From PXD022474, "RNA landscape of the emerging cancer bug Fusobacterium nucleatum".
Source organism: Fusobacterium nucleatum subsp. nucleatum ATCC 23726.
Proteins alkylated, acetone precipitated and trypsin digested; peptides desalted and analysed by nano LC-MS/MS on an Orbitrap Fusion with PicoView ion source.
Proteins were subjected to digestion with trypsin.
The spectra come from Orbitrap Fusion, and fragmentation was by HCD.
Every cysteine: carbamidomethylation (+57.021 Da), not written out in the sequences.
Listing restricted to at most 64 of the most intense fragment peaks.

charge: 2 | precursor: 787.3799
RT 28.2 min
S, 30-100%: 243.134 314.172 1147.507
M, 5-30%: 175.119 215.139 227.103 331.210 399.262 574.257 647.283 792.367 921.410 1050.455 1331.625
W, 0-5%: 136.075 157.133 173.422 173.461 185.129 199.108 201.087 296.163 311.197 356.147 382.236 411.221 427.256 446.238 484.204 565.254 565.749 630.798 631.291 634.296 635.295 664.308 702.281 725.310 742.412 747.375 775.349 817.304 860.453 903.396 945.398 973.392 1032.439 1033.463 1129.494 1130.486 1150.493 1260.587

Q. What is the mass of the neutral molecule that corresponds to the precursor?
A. Evaluating 2 × (m/z − 1.00728) gives 1572.745 Da.

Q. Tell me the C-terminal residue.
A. Residue: arginine (R).

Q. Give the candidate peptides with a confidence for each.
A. LEALPEEQW(+31.99)DGVR
ID confidence: 90%

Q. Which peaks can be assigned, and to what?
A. int. AL-CO = 157.133, y1 = 175.119, int. AL = 185.129, int. PE-CO = 199.108, int. EA = 201.087, a2 = 215.139, int. PE = 227.103, b2 = 243.134, b3-H2O = 296.163, b3 = 314.172, y3 = 331.210, int. PEE = 356.147, a4 = 399.262, b4 = 427.256, y4 = 446.238, int. PEEQ = 484.204, y9-H2O++ = 565.254, y9-NH3++ = 565.749, y9++ = 574.257, y10++ = 630.798, y5-NH3 = 647.283, y5 = 664.308, int. PEEQW(+31.99) = 702.281, y6 = 792.367, int. PEEQW(+31.99)D = 817.304, y7-H2O = 903.396, y7 = 921.410, y8-H2O = 1032.439, y8 = 1050.455, y9-H2O = 1129.494, y9-NH3 = 1130.486, y9 = 1147.507, y10 = 1260.587, y11 = 1331.625

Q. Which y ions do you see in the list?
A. y1, y3, y4, y5, y6, y7, y8, y9, y10 and y11.

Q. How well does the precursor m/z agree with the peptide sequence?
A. Calculated m/z: 787.3783; error: +2.1 ppm.